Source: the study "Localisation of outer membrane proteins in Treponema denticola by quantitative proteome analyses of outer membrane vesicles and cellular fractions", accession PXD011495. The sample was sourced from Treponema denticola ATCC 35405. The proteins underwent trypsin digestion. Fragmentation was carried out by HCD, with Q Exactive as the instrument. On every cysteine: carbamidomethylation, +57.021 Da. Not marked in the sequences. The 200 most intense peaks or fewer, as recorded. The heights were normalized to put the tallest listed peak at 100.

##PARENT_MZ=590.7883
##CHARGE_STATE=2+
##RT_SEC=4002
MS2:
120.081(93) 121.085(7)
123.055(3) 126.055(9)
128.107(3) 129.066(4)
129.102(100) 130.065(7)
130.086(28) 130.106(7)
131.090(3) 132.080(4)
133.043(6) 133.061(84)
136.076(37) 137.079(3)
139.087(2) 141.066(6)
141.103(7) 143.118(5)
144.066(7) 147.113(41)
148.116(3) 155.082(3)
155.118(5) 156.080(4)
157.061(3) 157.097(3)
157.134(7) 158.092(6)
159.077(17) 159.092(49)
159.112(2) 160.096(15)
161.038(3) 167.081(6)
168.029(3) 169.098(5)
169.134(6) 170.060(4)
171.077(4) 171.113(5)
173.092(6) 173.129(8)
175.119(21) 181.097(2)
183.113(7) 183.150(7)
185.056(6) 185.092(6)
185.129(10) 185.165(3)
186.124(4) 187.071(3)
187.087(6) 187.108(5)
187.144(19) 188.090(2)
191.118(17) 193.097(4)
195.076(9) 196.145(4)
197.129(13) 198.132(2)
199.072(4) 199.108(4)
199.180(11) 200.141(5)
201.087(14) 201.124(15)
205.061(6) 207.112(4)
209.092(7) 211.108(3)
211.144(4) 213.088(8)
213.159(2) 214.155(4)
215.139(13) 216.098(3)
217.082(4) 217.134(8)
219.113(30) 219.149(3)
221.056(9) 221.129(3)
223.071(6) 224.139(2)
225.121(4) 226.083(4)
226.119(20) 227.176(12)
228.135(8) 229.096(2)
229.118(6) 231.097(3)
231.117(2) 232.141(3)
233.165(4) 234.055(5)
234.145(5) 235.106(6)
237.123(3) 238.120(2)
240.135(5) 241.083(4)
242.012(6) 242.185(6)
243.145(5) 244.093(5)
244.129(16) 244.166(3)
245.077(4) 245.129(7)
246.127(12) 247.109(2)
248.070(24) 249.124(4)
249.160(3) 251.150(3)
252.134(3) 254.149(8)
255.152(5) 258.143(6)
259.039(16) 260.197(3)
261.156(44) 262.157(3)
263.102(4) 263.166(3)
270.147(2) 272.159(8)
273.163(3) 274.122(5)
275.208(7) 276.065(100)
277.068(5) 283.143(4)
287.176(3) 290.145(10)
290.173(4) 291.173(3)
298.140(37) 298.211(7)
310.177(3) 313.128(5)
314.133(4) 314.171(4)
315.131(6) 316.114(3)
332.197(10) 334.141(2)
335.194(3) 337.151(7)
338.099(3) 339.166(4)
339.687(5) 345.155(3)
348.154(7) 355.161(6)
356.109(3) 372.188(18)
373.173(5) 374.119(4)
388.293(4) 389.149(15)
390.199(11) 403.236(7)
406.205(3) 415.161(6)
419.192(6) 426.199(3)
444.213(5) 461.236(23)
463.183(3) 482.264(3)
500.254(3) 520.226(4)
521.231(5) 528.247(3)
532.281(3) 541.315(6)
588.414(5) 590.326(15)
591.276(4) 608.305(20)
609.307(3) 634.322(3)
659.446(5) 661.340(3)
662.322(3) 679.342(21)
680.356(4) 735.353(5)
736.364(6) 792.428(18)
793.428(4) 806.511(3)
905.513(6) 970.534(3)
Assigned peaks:
mz,ion
147.113,y1
261.156,y2
390.199,y3
461.236,y4
608.305,y5
679.342,y6
792.428,y7
905.513,y8
276.065,b2
389.149,b3
129.102,y1-H2O
130.086,y1-NH3
243.145,y2-H2O
244.129,y2-NH3
372.188,y3-H2O
373.173,y3-NH3
444.213,y4-NH3
662.322,y6-NH3
248.070,a2
298.211,int. ILA
315.131,int. AEN
332.197,int. LAF
348.154,int. FAE
403.236,int. LAFA
419.192,int. AFAE
120.081,Imm-F
133.043,Imm-C(cam)
121.085,Imm-F isotope
130.106,y1-H2O isotope
131.090,y1-NH3 isotope
148.116,y1 isotope
262.157,y2 isotope
277.068,b2 isotope
609.307,y5 isotope
793.428,y7 isotope
Candidate sequences:
1. DCILAFAENK, 99%
Mass error: +2.2 ppm; Intensity explained: 38%; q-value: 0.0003; Species: Treponema denticola; Residues the ladder does not order: D1-C2